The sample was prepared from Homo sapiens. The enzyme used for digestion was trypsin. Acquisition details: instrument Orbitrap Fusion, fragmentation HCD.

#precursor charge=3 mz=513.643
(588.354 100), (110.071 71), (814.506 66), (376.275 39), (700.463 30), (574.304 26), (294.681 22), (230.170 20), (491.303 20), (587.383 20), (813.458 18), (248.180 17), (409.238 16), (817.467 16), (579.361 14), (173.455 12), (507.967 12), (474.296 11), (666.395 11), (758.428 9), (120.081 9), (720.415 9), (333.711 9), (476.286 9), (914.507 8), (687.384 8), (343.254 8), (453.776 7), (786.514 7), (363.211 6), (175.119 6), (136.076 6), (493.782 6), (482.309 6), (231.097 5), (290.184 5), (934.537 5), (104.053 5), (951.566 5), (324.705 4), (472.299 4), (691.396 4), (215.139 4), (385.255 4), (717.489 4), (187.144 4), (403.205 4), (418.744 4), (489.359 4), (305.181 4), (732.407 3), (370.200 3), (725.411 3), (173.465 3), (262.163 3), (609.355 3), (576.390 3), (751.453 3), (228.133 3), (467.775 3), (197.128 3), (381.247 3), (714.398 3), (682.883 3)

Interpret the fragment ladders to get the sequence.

Taking the precursor at m/z 513.643 with its charge of 3+, we get a neutral mass of 1537.907 Da.

y series, read from the C-terminus, beginning at water plus a proton (19.018):
y1 376.275: +357.257 = K(+229.16)
y2 491.303: +115.028 = D
y3 588.354: +97.051 = P
y4 725.411: +137.057 = H
End of the y ladder to MH+: 813.50 = an open gap

b ladder, starting at 1.007 for a proton, read from the N-terminus:
b1 343.254: +342.247 = L/I with the terminal +229.16
b2 474.296: +131.042 = M
b3 587.383: +113.087 = L/I
b4 700.463: +113.080 = L/I
b5 814.506: +114.043 = N
b6 951.566: +137.060 = H
MH+ - H2O - last b ion: 569.34 = an open gap

The matched sequence, [TMT6plex]-IMLLNHPDK[TMT6plex], has a theoretical mass of 1537.906 Da. The masses do not tell L from I, so that choice is not read from the ladders.

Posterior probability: 99%
Assignments:
376.275: y1 +K[TMT6plex]
491.303: y2 +D
588.354: y3 +P
294.681: y3^2
725.411: y4 +H
363.211: y4^2
343.254: b1 +[TMT6plex]-I
474.296: b2 +M
587.383: b3 +L
700.463: b4 +L
814.506: b5 +N
951.566: b6 +H
476.286: b6^2
934.537: b6-NH3
467.775: b6-NH3^2
786.514: a5
507.967: precursor-NH3^3
228.133: LN internal
104.053: M immonium
110.071: H immonium
230.170: cleaved tag
Likely interfering peptide: [TMT6plex]-AASDIAMTELPPTHPIR/4 at m/z 513.03, with y1 175.119, y3 385.255, b4 574.304, b5 687.384, y6 720.415, b6 758.428, y7 817.467